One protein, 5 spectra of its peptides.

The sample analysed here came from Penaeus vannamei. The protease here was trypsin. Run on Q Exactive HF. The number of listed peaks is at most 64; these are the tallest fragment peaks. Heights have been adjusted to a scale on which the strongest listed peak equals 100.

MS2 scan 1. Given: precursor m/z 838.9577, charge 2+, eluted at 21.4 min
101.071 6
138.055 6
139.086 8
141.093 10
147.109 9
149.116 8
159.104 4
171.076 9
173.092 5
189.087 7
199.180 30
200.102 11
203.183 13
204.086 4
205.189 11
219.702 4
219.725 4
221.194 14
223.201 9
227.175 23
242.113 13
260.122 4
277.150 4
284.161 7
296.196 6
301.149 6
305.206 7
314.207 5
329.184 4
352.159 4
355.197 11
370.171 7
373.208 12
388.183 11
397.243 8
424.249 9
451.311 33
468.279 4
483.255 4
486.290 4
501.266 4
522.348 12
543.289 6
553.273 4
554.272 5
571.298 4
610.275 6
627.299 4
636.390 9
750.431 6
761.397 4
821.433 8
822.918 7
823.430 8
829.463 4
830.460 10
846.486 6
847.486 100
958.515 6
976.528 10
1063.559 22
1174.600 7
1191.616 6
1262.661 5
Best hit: ILSTAQSEPNNAK[+304.2054], probability 99%
Identified fragments:
* 451.31 = y1
* 522.35 = y2
* 636.39 = y3
* 750.43 = y4
* 847.49 = y5
* 976.53 = y6
* 1063.56 = y7
* 1191.62 = y8
* 1262.66 = y9
* 227.18 = b2
* 314.21 = b3
* 486.29 = b5
* 958.52 = y6-H2O
* 1174.60 = y8-NH3
* 296.20 = b3-H2O
* 397.24 = b4-H2O
* 468.28 = b5-H2O
* 199.18 = a2
* 830.46 = p-NH3²⁺
* 171.08 = int(ST-H2O)
* 173.09 = int(TA)
* 189.09 = int(ST)
* 200.10 = int(AQ)
* 242.11 = int(STA-H2O)
* 260.12 = int(STA)
* 301.15 = int(TAQ)
* 101.07 = Q immonium

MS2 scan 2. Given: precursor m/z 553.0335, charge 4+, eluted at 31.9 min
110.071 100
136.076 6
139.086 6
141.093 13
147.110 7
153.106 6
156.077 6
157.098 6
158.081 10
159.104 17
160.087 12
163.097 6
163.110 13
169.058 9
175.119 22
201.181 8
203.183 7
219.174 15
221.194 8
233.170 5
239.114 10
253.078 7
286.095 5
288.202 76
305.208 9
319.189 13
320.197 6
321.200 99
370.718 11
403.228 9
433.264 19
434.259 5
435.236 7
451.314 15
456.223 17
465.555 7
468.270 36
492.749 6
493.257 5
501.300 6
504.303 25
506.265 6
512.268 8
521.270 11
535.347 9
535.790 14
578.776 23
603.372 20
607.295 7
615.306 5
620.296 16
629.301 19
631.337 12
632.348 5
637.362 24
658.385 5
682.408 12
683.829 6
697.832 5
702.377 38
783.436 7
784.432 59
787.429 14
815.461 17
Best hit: [+304.2054]-QAVHEDGDTHIALDDIR, probability 99%
Identified fragments:
* 175.12 = y1
* 288.20 = y2
* 403.23 = y3
* 631.34 = y5
* 702.38 = y6
* 815.46 = y7
* 433.26 = b1
* 504.30 = b2
* 603.37 = b3
* 370.72 = b4²⁺
* 435.24 = b5²⁺
* 492.75 = b6²⁺
* 521.27 = b7²⁺
* 578.78 = b8²⁺
* 629.30 = b9²⁺
* 697.83 = b10²⁺
* 465.56 = b10³⁺
* 512.27 = b7-H2O²⁺
* 620.30 = b9-H2O²⁺
* 239.11 = int(TH)
* 110.07 = H immonium
* 305.21 = intact tag

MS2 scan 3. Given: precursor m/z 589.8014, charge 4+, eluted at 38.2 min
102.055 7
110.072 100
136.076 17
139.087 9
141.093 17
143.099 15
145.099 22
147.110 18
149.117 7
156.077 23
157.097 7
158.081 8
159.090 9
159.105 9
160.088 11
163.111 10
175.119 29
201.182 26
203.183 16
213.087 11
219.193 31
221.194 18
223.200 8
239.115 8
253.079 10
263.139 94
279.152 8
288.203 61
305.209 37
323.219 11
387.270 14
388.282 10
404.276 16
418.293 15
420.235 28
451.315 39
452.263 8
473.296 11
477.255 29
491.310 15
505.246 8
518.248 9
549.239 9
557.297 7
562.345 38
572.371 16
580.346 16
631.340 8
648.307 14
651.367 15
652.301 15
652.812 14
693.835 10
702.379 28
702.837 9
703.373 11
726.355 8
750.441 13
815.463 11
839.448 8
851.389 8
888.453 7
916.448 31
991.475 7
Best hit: [+304.2054]-FQAVHEDGDTHIALDDIR, probability 99%
Identified fragments:
* 175.12 = y1
* 288.20 = y2
* 518.25 = y4
* 631.34 = y5
* 702.38 = y6
* 815.46 = y7
* 580.35 = b2
* 651.37 = b3
* 750.44 = b4
* 702.84 = b10²⁺
* 693.84 = b10-H2O²⁺
* 102.06 = E immonium
* 110.07 = H immonium

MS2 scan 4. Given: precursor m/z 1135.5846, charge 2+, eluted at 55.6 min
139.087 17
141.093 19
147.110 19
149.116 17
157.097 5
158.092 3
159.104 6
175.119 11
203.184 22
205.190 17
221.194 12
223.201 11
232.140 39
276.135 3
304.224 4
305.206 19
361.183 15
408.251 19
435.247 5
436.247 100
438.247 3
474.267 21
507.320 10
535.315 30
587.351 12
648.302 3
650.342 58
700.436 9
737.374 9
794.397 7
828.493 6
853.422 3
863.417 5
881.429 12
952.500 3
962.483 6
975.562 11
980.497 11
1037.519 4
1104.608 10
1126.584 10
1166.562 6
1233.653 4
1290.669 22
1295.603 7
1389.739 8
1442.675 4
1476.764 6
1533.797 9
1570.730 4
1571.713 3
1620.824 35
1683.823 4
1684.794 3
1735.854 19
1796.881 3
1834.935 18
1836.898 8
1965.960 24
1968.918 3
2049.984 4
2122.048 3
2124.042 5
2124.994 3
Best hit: [+304.2054]-MVDSGSVGEEFQLIIEGR, probability 99%
Identified fragments:
* 175.12 = y1
* 232.14 = y2
* 361.18 = y3
* 474.27 = y4
* 587.35 = y5
* 700.44 = y6
* 828.49 = y7
* 975.56 = y8
* 1104.61 = y9
* 1233.65 = y10
* 1290.67 = y11
* 1389.74 = y12
* 1476.76 = y13
* 1533.80 = y14
* 1620.82 = y15
* 1735.85 = y16
* 1834.94 = y17
* 436.25 = b1
* 535.32 = b2
* 650.34 = b3
* 737.37 = b4
* 794.40 = b5
* 881.43 = b6
* 980.50 = b7
* 1037.52 = b8
* 1166.56 = b9
* 1295.60 = b10
* 1442.68 = b11
* 1570.73 = b12
* 1683.82 = b13
* 1796.88 = b14
* 158.09 = y1-NH3
* 863.42 = b6-H2O
* 962.48 = b7-H2O
* 408.25 = a1
* 507.32 = a2
* 1126.58 = p-H2O²⁺
* 157.10 = int(VG)
* 276.14 = int(FQ)

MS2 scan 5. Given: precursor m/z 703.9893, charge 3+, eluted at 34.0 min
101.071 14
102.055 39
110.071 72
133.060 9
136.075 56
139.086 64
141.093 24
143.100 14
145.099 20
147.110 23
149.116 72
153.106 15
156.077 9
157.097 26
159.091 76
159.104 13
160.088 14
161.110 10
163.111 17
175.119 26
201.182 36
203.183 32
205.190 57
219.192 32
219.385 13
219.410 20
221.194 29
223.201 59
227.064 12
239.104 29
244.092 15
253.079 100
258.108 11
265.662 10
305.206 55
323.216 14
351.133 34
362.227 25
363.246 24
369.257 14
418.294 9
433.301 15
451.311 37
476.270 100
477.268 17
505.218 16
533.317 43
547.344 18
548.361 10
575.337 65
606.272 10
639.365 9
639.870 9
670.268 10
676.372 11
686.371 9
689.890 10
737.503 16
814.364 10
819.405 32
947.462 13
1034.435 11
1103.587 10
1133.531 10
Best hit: [+304.2054]-GNVEDQEGYAHTHWY, probability 99%
Identified fragments:
* 505.22 = y3
* 606.27 = y4
* 814.36 = y6
* 1034.44 = y8
* 362.23 = b1
* 476.27 = b2
* 575.34 = b3
* 819.41 = b5
* 947.46 = b6
* 1133.53 = b8
* 686.37 = b4-H2O
* 547.34 = a3
* 101.07 = Q immonium
* 102.06 = E immonium
* 110.07 = H immonium
* 136.08 = Y immonium
* 159.09 = W immonium
* 305.21 = intact tag

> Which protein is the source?
MAM and LDL-receptor class A domain-containing protein 1 (C7M84_003985, A0A3R7P772).